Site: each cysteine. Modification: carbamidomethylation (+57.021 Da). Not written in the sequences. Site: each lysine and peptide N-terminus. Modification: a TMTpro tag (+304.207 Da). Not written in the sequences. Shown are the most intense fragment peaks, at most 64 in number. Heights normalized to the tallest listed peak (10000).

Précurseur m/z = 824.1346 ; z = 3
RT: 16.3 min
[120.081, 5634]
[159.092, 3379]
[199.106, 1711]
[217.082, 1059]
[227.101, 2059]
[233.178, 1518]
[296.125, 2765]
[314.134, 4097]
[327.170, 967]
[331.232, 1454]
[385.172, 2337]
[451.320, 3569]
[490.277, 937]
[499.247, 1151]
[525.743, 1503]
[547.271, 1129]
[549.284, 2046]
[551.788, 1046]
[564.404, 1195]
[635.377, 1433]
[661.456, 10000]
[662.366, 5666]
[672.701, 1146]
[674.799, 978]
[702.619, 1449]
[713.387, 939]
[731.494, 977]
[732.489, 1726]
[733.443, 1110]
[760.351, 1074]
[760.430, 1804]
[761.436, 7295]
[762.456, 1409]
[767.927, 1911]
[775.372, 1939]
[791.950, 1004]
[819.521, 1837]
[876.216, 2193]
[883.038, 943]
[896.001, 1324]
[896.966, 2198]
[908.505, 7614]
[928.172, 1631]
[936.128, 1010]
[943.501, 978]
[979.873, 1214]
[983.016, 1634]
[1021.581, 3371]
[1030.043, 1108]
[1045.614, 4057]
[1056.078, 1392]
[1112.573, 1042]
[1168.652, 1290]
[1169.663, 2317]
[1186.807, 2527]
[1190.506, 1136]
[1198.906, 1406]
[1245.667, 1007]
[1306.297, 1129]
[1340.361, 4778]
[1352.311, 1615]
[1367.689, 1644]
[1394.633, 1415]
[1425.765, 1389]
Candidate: EDLVFIFWAPESAPLK
Confidence in the match: 99%
Mods: only the fixed ones | Calculated mass: 2469.3805 Da | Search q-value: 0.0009 | Neutral mass: 2469.382 Da | Residues whose order the peaks leave open: E1-D2, W8-A9, P10-E11
Peak annotations:
immonium F 120.081
immonium W 159.092
internal PE-CO 199.106
internal ES 217.082
internal PE 227.101
internal PES-H2O 296.125
internal PES 314.134
y3(2+) 331.232
internal APES 385.172
y1 451.320
b2 549.284
y2 564.404
y3 661.456
b3 662.366
y4 732.489
a4 733.443
b4 761.436
y5 819.521
y13-H2O(2+) 896.001
b5 908.505
b6 1021.581
y7 1045.614
b7 1168.652
b9 1425.765

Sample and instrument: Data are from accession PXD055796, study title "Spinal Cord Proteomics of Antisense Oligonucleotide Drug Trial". Sample: Homo sapiens. Sample conditions: run type: fraction series; material: spinal cord tissue; extract: high-pH reversed-phase peptide fraction; fraction: 25. The proteins underwent trypsin digestion. These are HCD spectra acquired on Orbitrap Astral.